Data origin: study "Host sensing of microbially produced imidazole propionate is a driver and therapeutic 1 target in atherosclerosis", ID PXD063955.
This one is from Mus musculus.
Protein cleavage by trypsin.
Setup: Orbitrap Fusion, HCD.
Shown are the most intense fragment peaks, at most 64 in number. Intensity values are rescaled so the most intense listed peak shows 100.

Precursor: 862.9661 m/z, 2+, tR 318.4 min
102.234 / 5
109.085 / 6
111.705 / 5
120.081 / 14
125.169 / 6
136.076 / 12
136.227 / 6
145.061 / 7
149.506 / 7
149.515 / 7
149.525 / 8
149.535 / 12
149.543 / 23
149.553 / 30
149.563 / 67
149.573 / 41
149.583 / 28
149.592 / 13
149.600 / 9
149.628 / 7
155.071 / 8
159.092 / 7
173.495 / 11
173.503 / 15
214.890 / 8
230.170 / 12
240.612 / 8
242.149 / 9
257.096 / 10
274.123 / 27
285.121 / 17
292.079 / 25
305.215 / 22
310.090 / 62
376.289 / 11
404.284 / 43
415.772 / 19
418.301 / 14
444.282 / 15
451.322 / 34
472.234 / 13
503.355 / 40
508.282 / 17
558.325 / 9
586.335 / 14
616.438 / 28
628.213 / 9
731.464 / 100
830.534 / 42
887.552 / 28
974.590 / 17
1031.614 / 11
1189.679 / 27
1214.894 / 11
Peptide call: (+304.21)-VVLDVGSGTGILC(+57.02)M
How sure: secure, 99%
Mods: a TMTpro tag on the N-terminus and carbamidomethylation on C13
Error: +0.2 ppm
Bonds covered: 10 of 13
Protein: Protein arginine N-methyltransferase 1 (Prmt1, Q9JIF0)
Location: 91-104
Organism: Mus musculus
Observed mass: 1723.918 Da
Annotated peaks: [(292.079, "y2-H2O"), (305.215, "cleaved tag"), (310.090, "y2"), (376.289, "a1"), (404.284, "b1"), (503.355, "b2"), (616.438, "b3"), (731.464, "b4"), (830.534, "b5"), (887.552, "b6"), (974.590, "b7"), (1031.614, "b8"), (1189.679, "b10")]